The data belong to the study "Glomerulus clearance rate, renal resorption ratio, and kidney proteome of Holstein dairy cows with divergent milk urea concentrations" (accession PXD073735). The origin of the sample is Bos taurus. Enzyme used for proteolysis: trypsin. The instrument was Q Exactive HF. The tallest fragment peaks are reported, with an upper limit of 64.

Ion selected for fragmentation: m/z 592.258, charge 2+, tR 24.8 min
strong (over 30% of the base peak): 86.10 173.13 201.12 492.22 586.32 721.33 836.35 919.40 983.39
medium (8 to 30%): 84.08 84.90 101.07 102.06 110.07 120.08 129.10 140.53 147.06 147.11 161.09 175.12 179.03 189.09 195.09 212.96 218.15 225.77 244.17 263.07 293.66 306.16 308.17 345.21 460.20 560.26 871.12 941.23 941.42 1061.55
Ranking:
1) SLM[Oxidation]DQTGEMR | firm, 99%
Elemental formula: C45H78N14O19S2
Bond coverage: 6 of 9
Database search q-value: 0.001
Termini: one end was not made by the enzyme
Fragment assignments:
175.12  y1
306.16  y2
492.22  y4
721.33  y6
836.35  y7
983.39  y8
201.12  b2
919.40  y8-CH4SO
173.13  a2
560.26  parent-CH4SO²⁺
263.07  internal M[Oxidation]D
86.10  imm. L/I
101.07  imm. Q
102.06  imm. E